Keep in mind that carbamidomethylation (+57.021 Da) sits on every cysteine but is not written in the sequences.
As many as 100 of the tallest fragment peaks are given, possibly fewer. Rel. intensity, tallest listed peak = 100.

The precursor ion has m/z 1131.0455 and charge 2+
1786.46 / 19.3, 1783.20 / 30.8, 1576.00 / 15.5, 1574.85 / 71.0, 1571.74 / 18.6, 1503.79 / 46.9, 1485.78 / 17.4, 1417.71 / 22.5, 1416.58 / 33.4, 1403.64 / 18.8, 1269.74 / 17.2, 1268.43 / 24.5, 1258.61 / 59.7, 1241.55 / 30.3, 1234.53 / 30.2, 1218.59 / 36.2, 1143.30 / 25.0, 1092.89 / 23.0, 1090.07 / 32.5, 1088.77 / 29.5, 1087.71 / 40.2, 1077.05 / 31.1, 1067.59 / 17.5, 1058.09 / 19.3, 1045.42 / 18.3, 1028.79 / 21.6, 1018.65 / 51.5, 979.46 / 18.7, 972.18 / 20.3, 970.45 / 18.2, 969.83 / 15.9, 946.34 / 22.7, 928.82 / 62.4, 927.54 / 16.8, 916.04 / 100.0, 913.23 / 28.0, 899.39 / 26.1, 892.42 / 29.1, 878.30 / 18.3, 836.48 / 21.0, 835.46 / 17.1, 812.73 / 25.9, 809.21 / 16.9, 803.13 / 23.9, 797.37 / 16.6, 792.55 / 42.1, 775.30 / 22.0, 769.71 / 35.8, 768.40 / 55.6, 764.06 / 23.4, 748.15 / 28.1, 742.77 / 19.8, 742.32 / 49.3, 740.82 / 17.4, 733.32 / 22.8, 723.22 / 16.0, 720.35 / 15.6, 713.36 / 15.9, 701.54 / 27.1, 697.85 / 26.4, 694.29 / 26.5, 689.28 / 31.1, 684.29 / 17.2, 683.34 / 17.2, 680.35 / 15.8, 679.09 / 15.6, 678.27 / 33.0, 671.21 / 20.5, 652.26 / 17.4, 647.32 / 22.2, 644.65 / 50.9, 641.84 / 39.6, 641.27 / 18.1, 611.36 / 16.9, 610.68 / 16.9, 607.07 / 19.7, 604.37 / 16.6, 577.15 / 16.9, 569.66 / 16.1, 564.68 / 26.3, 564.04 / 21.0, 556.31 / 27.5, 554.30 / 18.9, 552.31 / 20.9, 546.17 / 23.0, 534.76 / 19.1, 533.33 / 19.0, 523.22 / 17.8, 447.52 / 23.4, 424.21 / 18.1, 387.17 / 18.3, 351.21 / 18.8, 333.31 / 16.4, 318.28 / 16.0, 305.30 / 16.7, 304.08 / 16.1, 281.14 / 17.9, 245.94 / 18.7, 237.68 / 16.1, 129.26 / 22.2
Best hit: M[Oxidation]M[Oxidation]LAHAASAQGITVVENICGR
Match confidence: fairly confident
Also possible: none in contention
Calculated monoisotopic mass: 2260.0762 Da
Share of listed intensity explained: 11%
Cleavages seen: 6 of 20
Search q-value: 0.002
From protein: Dihydrolipoyl dehydrogenase (Tery_3171, Q10ZM5)
Location: 328-348
Stretches of unproven order: M1-L3, A4-A6, A9-T13, E16-R21
Interpreted peaks:
  748.15 y6
  927.54 y18++
  946.34 y8
  1416.58 y13
  1417.71 y13 isotope
  1485.78 y14-H2O or a15
  1503.79 y14
  1574.85 y15
  1576.00 y15 isotope

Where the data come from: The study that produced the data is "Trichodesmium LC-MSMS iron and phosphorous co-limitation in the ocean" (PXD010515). The sample was obtained from Trichodesmium erythraeum IMS101. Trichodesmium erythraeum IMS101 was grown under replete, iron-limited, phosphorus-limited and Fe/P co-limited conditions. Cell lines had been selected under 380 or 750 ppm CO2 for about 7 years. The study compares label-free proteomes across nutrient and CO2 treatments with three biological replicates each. The sample: strain: IMS101. Digested with trypsin. The peptides were measured on Orbitrap Fusion. The fragment scans are low resolution (about ±0.5 m/z).